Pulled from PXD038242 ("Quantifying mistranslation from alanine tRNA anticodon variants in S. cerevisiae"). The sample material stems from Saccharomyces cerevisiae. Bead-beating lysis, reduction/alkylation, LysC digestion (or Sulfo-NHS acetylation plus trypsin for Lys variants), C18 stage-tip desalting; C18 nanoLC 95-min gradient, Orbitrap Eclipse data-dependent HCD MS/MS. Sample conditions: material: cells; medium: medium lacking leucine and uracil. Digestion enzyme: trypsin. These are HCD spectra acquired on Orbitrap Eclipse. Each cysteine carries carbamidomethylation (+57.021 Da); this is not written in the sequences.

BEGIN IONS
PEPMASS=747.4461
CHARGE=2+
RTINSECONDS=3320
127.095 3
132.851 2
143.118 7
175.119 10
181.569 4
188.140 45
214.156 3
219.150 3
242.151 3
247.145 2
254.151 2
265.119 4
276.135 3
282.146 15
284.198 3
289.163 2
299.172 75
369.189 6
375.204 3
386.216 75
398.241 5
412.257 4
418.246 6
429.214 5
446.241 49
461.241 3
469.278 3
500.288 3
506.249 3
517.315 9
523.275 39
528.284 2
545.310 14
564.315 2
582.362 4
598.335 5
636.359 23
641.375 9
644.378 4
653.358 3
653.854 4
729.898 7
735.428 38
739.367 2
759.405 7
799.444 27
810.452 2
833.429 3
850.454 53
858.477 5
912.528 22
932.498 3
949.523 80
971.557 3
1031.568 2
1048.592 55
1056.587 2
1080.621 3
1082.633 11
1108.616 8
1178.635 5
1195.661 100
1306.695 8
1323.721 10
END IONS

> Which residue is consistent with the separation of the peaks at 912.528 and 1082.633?
The match is lysine (K) with acetylation: gap 170.105, residue mass 170.106.

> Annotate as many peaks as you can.
143.118 Imm-K(ac), 175.119 y1, 282.146 b3-NH3, 299.172 b3, 398.241 int. NLK[Acetyl], 412.257 b4, 469.278 int. ANLK[Acetyl], 582.362 b5, 641.375 y5, 799.444 y7, 912.528 y8, 1082.633 y9

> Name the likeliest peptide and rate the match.
1) LANLK[Acetyl]IGTPQQLR	high, 99%

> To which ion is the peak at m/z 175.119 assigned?
m/z: 175.119 | Ion: y1 | Description: the last residue (R), charge 1+

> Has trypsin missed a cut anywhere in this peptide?
Missed cleavages: none.